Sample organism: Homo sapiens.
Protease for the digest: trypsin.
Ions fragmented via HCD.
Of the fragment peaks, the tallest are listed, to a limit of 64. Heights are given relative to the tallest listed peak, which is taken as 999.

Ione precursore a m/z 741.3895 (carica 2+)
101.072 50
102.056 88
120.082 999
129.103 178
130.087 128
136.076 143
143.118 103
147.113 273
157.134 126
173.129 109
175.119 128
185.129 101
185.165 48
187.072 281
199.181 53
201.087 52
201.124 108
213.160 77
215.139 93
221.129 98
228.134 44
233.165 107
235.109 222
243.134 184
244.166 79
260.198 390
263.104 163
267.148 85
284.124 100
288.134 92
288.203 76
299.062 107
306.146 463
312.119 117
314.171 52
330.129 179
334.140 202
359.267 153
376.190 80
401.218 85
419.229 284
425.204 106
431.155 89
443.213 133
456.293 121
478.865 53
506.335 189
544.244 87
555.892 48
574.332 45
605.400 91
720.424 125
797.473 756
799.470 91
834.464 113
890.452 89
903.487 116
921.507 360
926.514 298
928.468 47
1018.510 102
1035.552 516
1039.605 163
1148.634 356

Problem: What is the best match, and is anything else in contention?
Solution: AN(+0.98)FLNSNDVFVLK, secure

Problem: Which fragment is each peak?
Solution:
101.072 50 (unassigned)
102.056 88 (unassigned)
120.082 999 (imm F)
129.103 178 (y1-H2O)
130.087 128 (y1-NH3)
136.076 143 (unassigned)
143.118 103 (unassigned)
147.113 273 (y1)
157.134 126 (unassigned)
173.129 109 (unassigned)
175.119 128 (unassigned)
185.129 101 (unassigned)
185.165 48 (int(VL-CO))
187.072 281 (b2)
199.181 53 (unassigned)
201.087 52 (unassigned)
201.124 108 (unassigned)
213.160 77 (int(VL))
215.139 93 (unassigned)
221.129 98 (unassigned)
228.134 44 (int(LN))
233.165 107 (unassigned)
235.109 222 (int(N(+0.98)F-CO))
243.134 184 (unassigned)
244.166 79 (unassigned)
260.198 390 (y2)
263.104 163 (int(N(+0.98)F))
267.148 85 (unassigned)
284.124 100 (unassigned)
288.134 92 (unassigned)
288.203 76 (unassigned)
299.062 107 (unassigned)
306.146 463 (a3)
312.119 117 (unassigned)
314.171 52 (unassigned)
330.129 179 (unassigned)
334.140 202 (b3)
359.267 153 (y3)
376.190 80 (int(N(+0.98)FL))
401.218 85 (unassigned)
419.229 284 (unassigned)
425.204 106 (unassigned)
431.155 89 (int(NSND))
443.213 133 (unassigned)
456.293 121 (unassigned)
478.865 53 (unassigned)
506.335 189 (y4)
544.244 87 (b5-NH3)
555.892 48 (unassigned)
574.332 45 (unassigned)
605.400 91 (y5)
720.424 125 (y6)
797.473 756 (unassigned)
799.470 91 (unassigned)
834.464 113 (y7)
890.452 89 (unassigned)
903.487 116 (y8-H2O)
921.507 360 (y8)
926.514 298 (unassigned)
928.468 47 (unassigned)
1018.510 102 (y9-NH3)
1035.552 516 (y9)
1039.605 163 (unassigned)
1148.634 356 (y10)

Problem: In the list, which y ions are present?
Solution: y1, y2, y3, y4, y5, y6, y7, y8, y9 and y10.